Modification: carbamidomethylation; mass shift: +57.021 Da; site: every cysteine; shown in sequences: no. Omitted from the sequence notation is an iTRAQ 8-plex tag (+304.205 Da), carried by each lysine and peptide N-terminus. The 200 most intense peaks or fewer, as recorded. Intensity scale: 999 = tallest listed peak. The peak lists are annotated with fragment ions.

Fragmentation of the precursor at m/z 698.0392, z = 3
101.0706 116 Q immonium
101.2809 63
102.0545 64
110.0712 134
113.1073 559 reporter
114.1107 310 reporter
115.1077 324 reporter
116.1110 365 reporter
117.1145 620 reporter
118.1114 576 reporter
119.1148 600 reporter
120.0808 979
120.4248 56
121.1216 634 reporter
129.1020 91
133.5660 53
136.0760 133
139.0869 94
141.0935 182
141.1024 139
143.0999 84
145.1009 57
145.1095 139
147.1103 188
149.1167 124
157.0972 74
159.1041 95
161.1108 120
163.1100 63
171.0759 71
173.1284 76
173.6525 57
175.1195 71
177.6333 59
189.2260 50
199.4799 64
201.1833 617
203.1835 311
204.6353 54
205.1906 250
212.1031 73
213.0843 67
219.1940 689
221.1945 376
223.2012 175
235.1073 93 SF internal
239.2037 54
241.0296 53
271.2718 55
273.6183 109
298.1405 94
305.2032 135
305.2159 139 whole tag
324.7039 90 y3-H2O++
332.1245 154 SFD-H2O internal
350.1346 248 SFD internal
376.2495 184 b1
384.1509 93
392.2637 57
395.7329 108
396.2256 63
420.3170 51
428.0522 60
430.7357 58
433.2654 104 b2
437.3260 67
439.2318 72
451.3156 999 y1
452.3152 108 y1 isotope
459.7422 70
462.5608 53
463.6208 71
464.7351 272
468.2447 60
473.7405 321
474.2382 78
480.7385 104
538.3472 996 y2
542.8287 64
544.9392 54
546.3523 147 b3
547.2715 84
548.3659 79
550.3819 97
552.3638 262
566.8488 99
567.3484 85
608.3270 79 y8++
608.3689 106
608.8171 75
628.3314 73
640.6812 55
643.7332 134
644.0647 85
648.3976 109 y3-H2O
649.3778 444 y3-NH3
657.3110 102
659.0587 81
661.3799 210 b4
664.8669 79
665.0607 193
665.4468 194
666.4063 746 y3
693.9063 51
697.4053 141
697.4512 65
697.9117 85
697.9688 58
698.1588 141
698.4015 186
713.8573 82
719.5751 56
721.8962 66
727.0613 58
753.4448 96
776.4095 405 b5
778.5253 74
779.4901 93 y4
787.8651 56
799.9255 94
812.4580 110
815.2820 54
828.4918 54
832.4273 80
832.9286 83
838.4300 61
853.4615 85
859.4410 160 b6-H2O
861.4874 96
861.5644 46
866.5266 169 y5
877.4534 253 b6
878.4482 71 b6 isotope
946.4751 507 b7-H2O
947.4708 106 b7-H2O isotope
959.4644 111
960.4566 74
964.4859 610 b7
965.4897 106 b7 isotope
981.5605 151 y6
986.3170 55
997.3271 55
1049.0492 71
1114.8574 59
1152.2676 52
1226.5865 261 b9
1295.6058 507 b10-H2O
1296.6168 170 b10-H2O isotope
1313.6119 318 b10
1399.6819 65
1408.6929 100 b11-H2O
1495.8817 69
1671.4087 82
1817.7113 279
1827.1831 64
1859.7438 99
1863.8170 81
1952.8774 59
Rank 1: AGLDDTSFDSLQSK
Conf.: high
Mods: only the fixed ones; Precursor mass error: +0.6 ppm; Intensity explained: 49%; Residues whose order the peaks leave open: none

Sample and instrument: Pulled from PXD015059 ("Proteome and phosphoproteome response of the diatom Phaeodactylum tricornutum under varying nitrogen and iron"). Species of origin: Phaeodactylum tricornutum. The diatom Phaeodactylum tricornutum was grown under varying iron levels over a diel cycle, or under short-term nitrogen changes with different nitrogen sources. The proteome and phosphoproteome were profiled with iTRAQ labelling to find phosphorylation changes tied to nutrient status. Sample conditions: material: cells; fraction: fraction 3. Spectra were acquired on LTQ Orbitrap Velos.